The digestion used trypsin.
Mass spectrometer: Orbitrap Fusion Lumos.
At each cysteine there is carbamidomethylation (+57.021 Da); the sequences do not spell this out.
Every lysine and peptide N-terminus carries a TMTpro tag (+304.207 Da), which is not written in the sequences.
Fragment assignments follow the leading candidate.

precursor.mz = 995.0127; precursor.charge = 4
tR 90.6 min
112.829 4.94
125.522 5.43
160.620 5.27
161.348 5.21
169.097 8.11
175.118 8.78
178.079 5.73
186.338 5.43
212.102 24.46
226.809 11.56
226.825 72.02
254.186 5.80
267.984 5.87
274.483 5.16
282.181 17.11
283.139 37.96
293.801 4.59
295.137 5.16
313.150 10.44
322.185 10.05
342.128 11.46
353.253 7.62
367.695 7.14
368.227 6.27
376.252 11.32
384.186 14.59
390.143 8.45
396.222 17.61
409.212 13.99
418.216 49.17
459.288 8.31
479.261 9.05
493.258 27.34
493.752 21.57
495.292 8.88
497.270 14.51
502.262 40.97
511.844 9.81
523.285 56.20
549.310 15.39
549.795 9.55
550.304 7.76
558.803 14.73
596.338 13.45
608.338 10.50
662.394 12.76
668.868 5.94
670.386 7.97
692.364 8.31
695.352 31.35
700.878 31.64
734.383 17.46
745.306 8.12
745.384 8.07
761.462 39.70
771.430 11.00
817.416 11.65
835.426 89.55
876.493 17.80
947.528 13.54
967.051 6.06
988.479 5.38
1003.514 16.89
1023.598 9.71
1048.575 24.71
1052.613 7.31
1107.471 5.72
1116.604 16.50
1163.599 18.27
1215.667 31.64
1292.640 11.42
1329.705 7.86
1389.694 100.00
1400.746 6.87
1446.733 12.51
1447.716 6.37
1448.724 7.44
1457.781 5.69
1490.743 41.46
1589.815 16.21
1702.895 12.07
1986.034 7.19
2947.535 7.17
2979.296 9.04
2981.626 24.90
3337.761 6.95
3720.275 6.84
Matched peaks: [(175.118, "y1"), (322.185, "y2"), (549.310, "y4"), (662.394, "y5"), (761.462, "y6"), (876.493, "y7"), (947.528, "y8"), (1048.575, "y9"), (1163.599, "y10"), (1292.640, "y11"), (1389.694, "y12"), (695.352, "y12++"), (1490.743, "y13"), (1589.815, "y14"), (1702.895, "y15"), (376.252, "b1"), (523.285, "b2"), (734.383, "b4"), (835.426, "b5"), (1003.514, "b7"), (1116.604, "b8"), (1215.667, "b9"), (1329.705, "b10"), (1400.746, "b11"), (1457.781, "b12"), (459.288, "b2-CH4SO"), (771.430, "b5-CH4SO"), (817.416, "b5-H2O"), (495.292, "a2"), (169.097, "int. PA"), (212.102, "int. PN"), (282.181, "int. PAL"), (283.139, "int. PNA"), (295.137, "int. PNT-H2O"), (313.150, "int. PNT"), (342.128, "int. PED"), (384.186, "int. NTPA"), (390.143, "int. NAGM[Oxidation]"), (396.222, "int. PNAL"), (596.338, "int. PNALVT")]
Sequence: AM[Oxidation]PNTPALVNAGM[Oxidation]TSVTPNALVTPEDTADVLNIFR (confidence 0.99)
Mods: oxidation on M2 and oxidation on M13; Mass error: -0.7 ppm; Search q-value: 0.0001; Precursor neutral mass: 3976.022 Da